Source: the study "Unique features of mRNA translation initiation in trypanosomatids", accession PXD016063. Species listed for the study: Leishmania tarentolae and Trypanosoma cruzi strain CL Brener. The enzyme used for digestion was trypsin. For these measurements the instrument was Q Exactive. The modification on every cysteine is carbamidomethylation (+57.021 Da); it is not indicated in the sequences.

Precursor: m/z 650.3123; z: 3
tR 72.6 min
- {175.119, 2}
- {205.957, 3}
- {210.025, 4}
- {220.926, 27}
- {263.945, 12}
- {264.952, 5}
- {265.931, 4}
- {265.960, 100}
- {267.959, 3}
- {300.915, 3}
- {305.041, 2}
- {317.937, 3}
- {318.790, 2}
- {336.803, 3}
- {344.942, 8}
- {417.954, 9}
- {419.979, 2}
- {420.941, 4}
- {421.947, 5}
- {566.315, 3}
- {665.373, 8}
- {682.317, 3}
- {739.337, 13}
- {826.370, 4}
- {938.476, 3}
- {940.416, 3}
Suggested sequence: LMLHAVSEGANSGSEQYR (confidence 90%)
Intensity explained: 16%
Order not fixed by the main ion series: L1-A5, S7-G9, S14-Y17
Fragment assignments: 175.12 is y1, 566.32 is b5, 665.37 is b6, 682.32 is y5, 739.34 is y6, 826.37 is y7, 938.48 is b9, 940.42 is y8